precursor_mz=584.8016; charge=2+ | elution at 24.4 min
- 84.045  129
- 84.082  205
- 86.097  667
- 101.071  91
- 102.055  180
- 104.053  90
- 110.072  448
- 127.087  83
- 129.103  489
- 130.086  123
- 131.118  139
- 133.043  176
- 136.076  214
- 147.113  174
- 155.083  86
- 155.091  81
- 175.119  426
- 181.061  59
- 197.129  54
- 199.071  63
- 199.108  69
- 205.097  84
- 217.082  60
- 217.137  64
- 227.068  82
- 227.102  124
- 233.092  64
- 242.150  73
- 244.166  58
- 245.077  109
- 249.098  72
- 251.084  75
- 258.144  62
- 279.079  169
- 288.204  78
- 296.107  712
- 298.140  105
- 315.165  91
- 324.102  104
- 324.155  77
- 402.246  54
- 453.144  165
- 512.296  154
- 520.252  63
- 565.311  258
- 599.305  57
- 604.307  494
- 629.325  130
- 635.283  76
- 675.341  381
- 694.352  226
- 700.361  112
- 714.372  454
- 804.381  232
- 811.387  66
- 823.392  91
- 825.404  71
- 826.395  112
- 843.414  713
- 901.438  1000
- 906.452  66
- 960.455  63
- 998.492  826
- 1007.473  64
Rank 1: LGPPEAPSSTGR (0.99)
Molecular formula: C49H81N15O18
Monoisotopic mass: 1167.5884 Da
Intensity explained: 37%
Bonds covered: 6 of 11
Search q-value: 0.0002
Stretches of unproven order: L1-G2, P7-G11
Marked peaks: 901.438 [y9], 998.492 [y10], 86.097 [Imm-L/I], 604.307 [y6], 175.119 [y1], 675.341 [y7], 804.381 [y8], 102.055 [Imm-E], 84.045 [Imm-E-H2O], 298.140 [internal PEA], 324.155 [internal PPE]
Looks chimeric with: C(+57.02)YEMASHLR, 2+, precursor 583.76. Ions: 288.204 [y2], 324.102 [b2], 453.144 [b3], 512.296 [y4], 714.372 [y6], 843.414 [y7]

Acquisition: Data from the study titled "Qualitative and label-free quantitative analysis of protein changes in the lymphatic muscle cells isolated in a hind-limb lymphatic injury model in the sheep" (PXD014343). Origin (species): Ovis aries. Primary lymphatic muscle cells (passages 5-7) lysed in 8 M urea/2% SDS/ammonium bicarbonate, sonicated, reduced, alkylated, trypsin digested; label-free LC-MS/MS on Q Exactive Plus (spectral counting and MS1 area). Sample details: material: primary lymphatic muscle cells (cultured); medium: DMEM high glucose with 10% fetal bovine serum; pooling: cells pooled from three sheep by leg of origin. The peptides come from proteins digested with trypsin.